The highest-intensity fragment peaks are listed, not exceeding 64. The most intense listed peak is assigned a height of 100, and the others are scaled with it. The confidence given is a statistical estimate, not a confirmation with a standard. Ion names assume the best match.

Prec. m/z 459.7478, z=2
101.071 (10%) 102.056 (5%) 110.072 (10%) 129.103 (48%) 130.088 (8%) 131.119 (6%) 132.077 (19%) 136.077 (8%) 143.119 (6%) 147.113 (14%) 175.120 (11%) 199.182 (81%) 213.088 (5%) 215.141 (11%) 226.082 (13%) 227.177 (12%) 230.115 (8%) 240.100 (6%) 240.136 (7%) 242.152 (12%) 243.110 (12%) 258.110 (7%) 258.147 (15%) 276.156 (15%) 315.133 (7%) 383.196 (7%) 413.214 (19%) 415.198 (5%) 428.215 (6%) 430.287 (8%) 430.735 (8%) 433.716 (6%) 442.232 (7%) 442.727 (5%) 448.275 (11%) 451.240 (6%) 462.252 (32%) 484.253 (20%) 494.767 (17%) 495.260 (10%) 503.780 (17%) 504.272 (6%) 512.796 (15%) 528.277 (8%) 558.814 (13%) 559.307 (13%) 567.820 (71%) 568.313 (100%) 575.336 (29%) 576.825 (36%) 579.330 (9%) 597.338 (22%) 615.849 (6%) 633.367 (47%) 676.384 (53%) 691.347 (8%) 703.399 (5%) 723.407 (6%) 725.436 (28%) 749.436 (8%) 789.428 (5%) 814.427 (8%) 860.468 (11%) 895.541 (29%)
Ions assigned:
Imm-Q 101.071
y1 175.120
b2-NH3 226.082
b2 243.110
y4 462.252
y5 575.336
y6 676.384
Candidate: NQTLGMVR (moderate, 70%)
Precursor neutral mass: 917.481 Da

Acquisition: The material is from Desulfofundulus sp. TPOSR. Sample details: strain: TPOSR (DSM 110707); genome: GCF_011393055.1; material: cells; treatment: methanol (20 mM) as electron donor; time: mid-exponential phase. The peptides come from proteins digested with trypsin. The measurements used Orbitrap Exploris 480 as the mass spectrometer and HCD for fragmentation.